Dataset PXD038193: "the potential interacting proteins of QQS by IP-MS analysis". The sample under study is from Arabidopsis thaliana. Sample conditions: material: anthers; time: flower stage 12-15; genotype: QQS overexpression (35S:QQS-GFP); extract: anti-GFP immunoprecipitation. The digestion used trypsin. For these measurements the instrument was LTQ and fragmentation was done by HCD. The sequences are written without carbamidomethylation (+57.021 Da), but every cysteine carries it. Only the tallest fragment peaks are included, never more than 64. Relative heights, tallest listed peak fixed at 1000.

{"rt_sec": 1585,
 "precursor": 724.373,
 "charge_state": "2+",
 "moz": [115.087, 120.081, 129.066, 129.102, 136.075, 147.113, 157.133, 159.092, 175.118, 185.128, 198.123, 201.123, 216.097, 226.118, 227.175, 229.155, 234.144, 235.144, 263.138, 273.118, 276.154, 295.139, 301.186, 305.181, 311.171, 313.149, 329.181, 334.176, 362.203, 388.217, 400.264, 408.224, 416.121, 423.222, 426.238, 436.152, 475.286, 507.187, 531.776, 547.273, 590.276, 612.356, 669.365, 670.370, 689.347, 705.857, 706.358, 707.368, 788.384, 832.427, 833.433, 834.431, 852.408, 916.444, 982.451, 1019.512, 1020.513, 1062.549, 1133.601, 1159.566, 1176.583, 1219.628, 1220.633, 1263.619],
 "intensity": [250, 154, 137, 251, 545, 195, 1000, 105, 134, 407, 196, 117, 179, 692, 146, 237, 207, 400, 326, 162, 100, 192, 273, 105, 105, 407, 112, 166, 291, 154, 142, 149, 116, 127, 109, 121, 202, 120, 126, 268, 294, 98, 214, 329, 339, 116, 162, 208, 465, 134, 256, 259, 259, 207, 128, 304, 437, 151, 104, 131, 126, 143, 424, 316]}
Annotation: 129.102: y1-H2O, 136.075: imm. Y, 147.113: y1, 157.133: a2, 185.128: b2, 301.186: y3, 311.171: b4-H2O, 329.181: b4, 388.217: y4, 531.776: y10++, 590.276: y6, 689.347: y7, 852.408: y8, 1062.549: y10, 1159.566: y12-NH3, 1176.583: y12, 1263.619: y13
Rank 1: AISGGPLYVSDSPGK
ID confidence: 99%
Other contenders: none close
Molecular formula: C64H102N16O22
Explained intensity: 32%
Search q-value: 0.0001
Residues the ladder does not order: A1-I2, P6-L7, S10-D11, P13-G14